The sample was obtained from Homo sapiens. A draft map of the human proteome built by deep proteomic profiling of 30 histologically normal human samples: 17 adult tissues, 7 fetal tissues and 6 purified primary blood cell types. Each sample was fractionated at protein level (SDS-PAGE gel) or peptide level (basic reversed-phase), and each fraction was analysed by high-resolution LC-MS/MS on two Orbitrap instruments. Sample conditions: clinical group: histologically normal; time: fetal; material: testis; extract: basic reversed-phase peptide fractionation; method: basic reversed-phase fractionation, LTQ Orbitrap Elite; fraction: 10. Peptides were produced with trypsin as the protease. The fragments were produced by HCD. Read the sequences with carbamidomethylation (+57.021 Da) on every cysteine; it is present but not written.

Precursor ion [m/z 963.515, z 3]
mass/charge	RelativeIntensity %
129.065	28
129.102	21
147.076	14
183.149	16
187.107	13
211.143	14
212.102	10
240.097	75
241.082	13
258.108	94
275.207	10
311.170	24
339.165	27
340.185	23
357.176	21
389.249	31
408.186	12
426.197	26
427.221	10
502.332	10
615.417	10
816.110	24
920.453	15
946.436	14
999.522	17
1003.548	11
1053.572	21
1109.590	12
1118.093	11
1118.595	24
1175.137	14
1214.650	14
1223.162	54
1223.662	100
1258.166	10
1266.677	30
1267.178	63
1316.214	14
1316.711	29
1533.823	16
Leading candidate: EQVSPLETTLEKFQQEKEELINKK (90%)
PTMs: none | Formula: C127H210N32O44 | Theoretical neutral mass: 2887.5179 Da | Bonds covered: 10 of 23 | Order not fixed by the main ion series: E1-Q2, P5-L6, T8-K12, F13-E19
Fragment ions: y1-H2O 129.102 | internal-PL-CO 183.149 | internal-VS 187.107 | internal-PL 211.143 | b2-H2O 240.097 | b2-NH3 241.082 | b2 258.108 | y2 275.207 | b3-H2O 339.165 | internal-PLE 340.185 | b3 357.176 | y3 389.249 | b4-H2O 426.197 | internal-SPLE 427.221 | y4 502.332 | y5 615.417 | y17^2 1053.572 | y18-NH3^2 1109.590 | y18^2 1118.093 | y18^2 iso1 1118.595 | y20-NH3^2 1214.650 | y20^2 1223.162 | y20^2 iso1 1223.662 | y21-NH3^2 1258.166 | y21^2 1266.677 | y21^2 iso1 1267.178 | y22^2 1316.214 | y22^2 iso1 1316.711 | y12 1533.823